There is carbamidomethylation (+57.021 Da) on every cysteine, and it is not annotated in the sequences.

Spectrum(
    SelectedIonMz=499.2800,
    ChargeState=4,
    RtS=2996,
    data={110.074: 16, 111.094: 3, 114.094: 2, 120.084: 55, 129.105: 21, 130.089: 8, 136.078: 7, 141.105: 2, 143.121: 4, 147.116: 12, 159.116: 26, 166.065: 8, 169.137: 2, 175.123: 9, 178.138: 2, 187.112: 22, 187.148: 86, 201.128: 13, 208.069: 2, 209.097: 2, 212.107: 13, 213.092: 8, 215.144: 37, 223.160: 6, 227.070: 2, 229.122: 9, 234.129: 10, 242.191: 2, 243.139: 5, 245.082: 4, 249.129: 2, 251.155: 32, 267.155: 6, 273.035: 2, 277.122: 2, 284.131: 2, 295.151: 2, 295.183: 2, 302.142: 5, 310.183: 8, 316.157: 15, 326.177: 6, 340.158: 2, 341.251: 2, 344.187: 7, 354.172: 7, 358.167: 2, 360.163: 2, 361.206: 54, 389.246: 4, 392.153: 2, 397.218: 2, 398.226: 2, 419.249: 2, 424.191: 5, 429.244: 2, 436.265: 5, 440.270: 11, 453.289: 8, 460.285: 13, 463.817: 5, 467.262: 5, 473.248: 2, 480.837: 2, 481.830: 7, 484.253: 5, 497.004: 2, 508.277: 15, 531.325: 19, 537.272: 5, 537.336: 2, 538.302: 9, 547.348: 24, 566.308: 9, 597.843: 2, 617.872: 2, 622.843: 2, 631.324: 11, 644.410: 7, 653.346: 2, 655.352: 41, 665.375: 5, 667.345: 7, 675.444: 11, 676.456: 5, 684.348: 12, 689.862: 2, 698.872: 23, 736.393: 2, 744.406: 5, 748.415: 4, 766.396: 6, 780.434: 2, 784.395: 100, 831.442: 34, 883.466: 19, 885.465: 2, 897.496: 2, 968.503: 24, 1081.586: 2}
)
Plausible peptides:
* [Carbamyl]-ILTKVSDILHSIFSSYK - 0.90
Mods: carbamylation on the N-terminus | Elemental formula: C92H148N22O27 | Precursor error: +1.2 ppm | Share of listed intensity explained: 32% | Backbone bonds with an ion: 13 of 16 | Protein match: Importin-5 (IPO5, O00410) | Position in protein: 838-854 | Species: Homo sapiens | Precursor neutral mass: 1993.091 Da | Order not shown by the fragments: I1-K4
Assigned peaks: [(110.074, "immonium H"), (120.084, "immonium F"), (129.105, "a1"), (130.089, "y1-NH3"), (136.078, "immonium Y"), (147.116, "y1"), (242.191, "a2"), (310.183, "y2"), (361.206, "y9^3"), (397.218, "y3"), (484.253, "y4"), (597.843, "y10^2"), (631.324, "y5"), (655.352, "y11^2"), (689.862, "y12-H2O^2"), (698.872, "y12^2"), (744.406, "y6"), (748.415, "y13^2"), (831.442, "y7"), (968.503, "y8"), (1081.586, "y9")]

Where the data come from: The biological source of the sample is Homo sapiens. Fragmentation by HCD.